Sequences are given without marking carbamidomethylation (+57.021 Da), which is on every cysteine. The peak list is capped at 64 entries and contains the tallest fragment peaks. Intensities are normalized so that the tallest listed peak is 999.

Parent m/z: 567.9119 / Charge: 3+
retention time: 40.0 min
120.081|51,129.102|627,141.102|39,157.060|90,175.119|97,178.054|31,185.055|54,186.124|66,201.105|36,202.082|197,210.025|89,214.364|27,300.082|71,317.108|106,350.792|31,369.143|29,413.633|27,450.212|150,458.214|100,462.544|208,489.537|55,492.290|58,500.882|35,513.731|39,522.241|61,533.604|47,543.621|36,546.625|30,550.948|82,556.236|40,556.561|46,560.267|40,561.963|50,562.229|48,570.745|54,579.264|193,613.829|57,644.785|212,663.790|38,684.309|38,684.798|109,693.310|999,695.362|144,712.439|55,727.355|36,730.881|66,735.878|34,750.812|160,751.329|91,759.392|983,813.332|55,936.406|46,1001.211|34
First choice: SNDPMNQGRHDSMGR
Estimated confidence: high
Molecular formula: C64H104N26O25S2
Calculated monoisotopic mass: 1700.7107 Da
Error: +1.8 ppm
Backbone bonds with an ion: 8 of 14
Protein: Spermatogenesis-associated serine-rich protein 2 (SPATS2, Q86XZ4)
Order taken from the database: S1-N2, G8-D11, S12-G14
Fragment ions: 175.119: y1, 185.055: b2-NH3, 202.082: b2, 300.082: b3-NH3, 317.108: b3, 450.212: y4, 458.214: y8^2+, 462.544: y12^3+, 500.882: y13^3+, 513.731: y9-NH3^2+, 522.241: y9^2+, 562.229: precursor-NH3^3+, 570.745: y10-NH3^2+, 579.264: y10^2+, 644.785: y11^2+, 684.309: y12-H2O^2+, 684.798: y12-NH3^2+, 693.310: y12^2+

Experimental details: Species listed for the study: Homo sapiens and Mus musculus. The proteins were cleaved with trypsin. Instrument: Q Exactive.